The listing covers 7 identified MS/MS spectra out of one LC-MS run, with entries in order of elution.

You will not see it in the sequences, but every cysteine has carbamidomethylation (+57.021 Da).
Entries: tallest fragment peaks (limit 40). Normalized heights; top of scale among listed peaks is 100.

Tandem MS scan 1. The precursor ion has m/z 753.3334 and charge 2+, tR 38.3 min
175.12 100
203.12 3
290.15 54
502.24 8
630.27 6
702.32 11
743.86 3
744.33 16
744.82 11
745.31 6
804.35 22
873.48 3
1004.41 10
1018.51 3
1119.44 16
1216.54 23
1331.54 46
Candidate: MVRDAEANAEEDR
Confidence: probable
Modifications: none; Formula: C58H96N20O25S; Theoretical neutral mass: 1504.6576 Da; Error: -3.6 ppm; Cleavages seen: 5 of 12; Organism: Pseudomonas putida; Observed mass: 1504.652 Da
Fragment annotation:
175.12  y1
290.15  y2
1331.54  b12
1216.54  b11
804.35  y7
1119.44  y10
744.33  p-H2O²⁺
744.82  p-NH3²⁺
702.32  b6
1004.41  y9
502.24  b4
203.12  a2

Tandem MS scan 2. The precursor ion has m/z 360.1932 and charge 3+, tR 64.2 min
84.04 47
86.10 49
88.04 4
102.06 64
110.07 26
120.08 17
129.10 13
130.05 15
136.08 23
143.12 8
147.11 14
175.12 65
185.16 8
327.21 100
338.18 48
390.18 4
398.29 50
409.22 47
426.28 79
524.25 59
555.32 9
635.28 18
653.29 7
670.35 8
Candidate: RLGVEDAYR
Confidence: secure
Modifications: none; Formula: C46H75N15O15; Theoretical neutral mass: 1077.5567 Da; Error: +1.0 ppm; Cleavages seen: 6 of 8; Organism: Pseudomonas putida; Observed mass: 1077.558 Da
Fragment annotation:
327.21  b3
426.28  b4
175.12  y1
102.06  E immonium
524.25  y4
398.29  a4
86.10  L/I immonium
338.18  y2
84.04  E-H2O immonium
409.22  y3
136.08  Y immonium
635.28  y5-H2O
555.32  b5
670.35  b6
653.29  y5
88.04  D immonium

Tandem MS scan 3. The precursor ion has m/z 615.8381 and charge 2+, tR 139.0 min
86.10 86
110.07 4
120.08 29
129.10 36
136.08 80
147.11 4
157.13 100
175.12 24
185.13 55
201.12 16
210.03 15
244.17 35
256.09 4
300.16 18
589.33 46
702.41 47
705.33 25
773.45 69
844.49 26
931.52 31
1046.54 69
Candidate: ALDSAALTEAIR
Confidence: secure
Modifications: none; Formula: C52H91N15O19; Theoretical neutral mass: 1229.6616 Da; Error: +0.1 ppm; Cleavages seen: 7 of 11; Organism: Pseudomonas putida; Observed mass: 1229.662 Da
Fragment annotation:
157.13  a2
86.10  L/I immonium
773.45  y7
1046.54  y10
185.13  b2
702.41  y6
589.33  y5
931.52  y9
844.49  y8
175.12  y1
300.16  b3

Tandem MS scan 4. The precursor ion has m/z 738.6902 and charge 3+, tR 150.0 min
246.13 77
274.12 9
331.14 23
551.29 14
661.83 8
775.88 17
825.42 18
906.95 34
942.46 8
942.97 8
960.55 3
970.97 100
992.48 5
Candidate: CLGAYVLDRNTGEVDTFGAR
Confidence: probable
Modifications: only the fixed ones; Formula: C94H148N28O32S; Theoretical neutral mass: 2213.0535 Da; Error: -2.1 ppm; Cleavages seen: 7 of 19; Organism: Pseudomonas putida; Observed mass: 2213.049 Da
Fragment annotation:
970.97  y18²⁺
246.13  a2
906.95  y16²⁺
331.14  b3
825.42  y15²⁺
775.88  y14²⁺
551.29  y5
274.12  b2
661.83  y12²⁺
942.46  y17²⁺

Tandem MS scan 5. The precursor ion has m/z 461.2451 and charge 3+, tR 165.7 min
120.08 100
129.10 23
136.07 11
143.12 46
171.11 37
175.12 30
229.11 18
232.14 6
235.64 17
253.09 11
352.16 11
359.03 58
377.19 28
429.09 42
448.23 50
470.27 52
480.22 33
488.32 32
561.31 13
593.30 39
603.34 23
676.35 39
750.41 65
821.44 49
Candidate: DHVQLLDLAMAR
Confidence: secure
Modifications: none; Formula: C59H100N18O18S; Theoretical neutral mass: 1380.7184 Da; Error: -3.5 ppm; Cleavages seen: 9 of 11; Organism: Pseudomonas putida; Observed mass: 1380.713 Da
Fragment annotation:
448.23  y4
593.30  b5
676.35  y6
480.22  b4
175.12  y1
377.19  y3
561.31  y5
352.16  b3
253.09  b2

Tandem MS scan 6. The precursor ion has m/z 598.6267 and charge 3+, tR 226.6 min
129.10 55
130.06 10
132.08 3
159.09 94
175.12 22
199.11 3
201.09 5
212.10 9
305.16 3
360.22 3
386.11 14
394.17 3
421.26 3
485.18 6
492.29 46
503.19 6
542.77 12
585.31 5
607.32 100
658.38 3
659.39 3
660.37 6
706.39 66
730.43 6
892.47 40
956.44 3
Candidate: ENCVVAGTAWVDAVFR
Confidence: probable
Modifications: only the fixed ones; Formula: C79H120N22O24S; Theoretical neutral mass: 1792.8567 Da; Error: +0.9 ppm; Cleavages seen: 7 of 15; Organism: Pseudomonas putida; Observed mass: 1792.858 Da
Fragment annotation:
607.32  y5
159.09  W immonium
706.39  y6
492.29  y4
892.47  y7
175.12  y1
386.11  b3-H2O
485.18  b4-H2O
503.19  b4
305.16  y2-NH3
421.26  y3

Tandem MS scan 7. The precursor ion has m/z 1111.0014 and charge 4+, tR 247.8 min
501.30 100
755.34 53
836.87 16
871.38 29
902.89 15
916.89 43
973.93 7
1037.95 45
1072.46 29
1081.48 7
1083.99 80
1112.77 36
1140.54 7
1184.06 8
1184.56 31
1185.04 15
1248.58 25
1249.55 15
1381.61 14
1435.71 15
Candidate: (pyro)-QAFEEAIHTHAYQYCIESLGMDEGEIFNMYHEIPSVAK
Confidence: probable
Modifications: cyclisation to pyroglutamate on the N-terminus; Formula: C198H286N48O63S3; Theoretical neutral mass: 4439.9813 Da; Error: -1.1 ppm; Cleavages seen: 10 of 37; Organism: Pseudomonas putida; Observed mass: 4439.976 Da
Fragment annotation:
501.30  y5
1083.99  y19²⁺
755.34  b13²⁺
1037.95  b17²⁺
916.89  b15²⁺
1072.46  b18-H2O²⁺
1248.58  y22²⁺
836.87  b14²⁺
1435.71  y12
1381.61  b12
1184.06  y21²⁺
1140.54  y20²⁺
1081.48  b18²⁺

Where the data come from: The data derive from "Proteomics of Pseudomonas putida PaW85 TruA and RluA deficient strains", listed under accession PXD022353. Organism(s): Pseudomonas putida KT2440. Sample details: strain: PaW85 (KT2440 isogenic); material: whole cells; genotype: truA deletion; medium: M9 glucose + casamino acids; time: mid-log phase. The proteins had been digested by trypsin. MS/MS acquired on LTQ Orbitrap XL.